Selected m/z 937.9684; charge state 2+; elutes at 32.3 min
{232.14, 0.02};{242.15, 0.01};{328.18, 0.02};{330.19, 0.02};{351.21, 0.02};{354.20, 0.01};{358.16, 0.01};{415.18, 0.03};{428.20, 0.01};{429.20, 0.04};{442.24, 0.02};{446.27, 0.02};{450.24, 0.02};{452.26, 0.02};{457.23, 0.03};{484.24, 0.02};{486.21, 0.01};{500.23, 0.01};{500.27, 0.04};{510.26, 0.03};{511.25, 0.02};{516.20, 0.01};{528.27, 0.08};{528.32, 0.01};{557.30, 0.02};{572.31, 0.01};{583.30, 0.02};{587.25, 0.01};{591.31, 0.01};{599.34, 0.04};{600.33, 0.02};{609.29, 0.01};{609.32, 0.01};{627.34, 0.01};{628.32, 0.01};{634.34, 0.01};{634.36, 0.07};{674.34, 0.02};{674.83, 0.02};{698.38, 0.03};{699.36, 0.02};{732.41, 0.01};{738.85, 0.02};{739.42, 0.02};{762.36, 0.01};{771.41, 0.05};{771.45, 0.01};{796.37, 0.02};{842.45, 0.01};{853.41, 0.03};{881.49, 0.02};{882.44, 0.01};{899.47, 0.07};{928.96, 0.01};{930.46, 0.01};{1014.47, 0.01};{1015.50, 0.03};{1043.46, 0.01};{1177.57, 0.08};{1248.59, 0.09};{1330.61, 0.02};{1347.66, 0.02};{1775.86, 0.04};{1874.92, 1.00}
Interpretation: VALDEVAYDGAHSTTIGR (confidence 0.99)
Chemical formula: C80H127N23O29; Monoisotopic mass: 1873.9170 Da; Share of listed intensity explained: 76%; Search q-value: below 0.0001; From protein: GumN superfamily protein (CCNA_03815, A0A0H3CEF6); Protein's organism: Caulobacter vibrioides; Neutral mass: 1873.922 Da; Order taken from the database: A2-L3, Y8-D9, S13-T14, T15-I16, G17-R18
Fragment annotation: 232.14: y2 | 446.27: y4 | 634.36: y6 | 771.41: y7 | 842.45: y8 | 899.47: y9 | 450.24: y9^2 | 1177.57: y11 | 1248.59: y12 | 1347.66: y13 | 674.34: y13^2 | 738.85: y14^2 | 796.37: y15^2 | 1775.86: y17 | 528.27: b5 | 627.34: b6 | 698.38: b7 | 882.44: y9-NH3 | 1330.61: y13-NH3 | 510.26: b5-H2O | 609.32: b6-H2O | 599.34: a6 | 928.96: p-H2O^2 | 1874.92: p | 358.16: int(LDE) | 415.18: int(DEVA) | 429.20: int(ALDE) | 457.23: int(LDEV)

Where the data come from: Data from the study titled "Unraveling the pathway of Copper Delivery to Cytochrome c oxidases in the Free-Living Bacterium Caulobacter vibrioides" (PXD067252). The sample was prepared from Caulobacter vibrioides NA1000. The sample: strain: NA1000; material: whole cells. Digestion enzyme: trypsin. Measured on timsTOF Pro.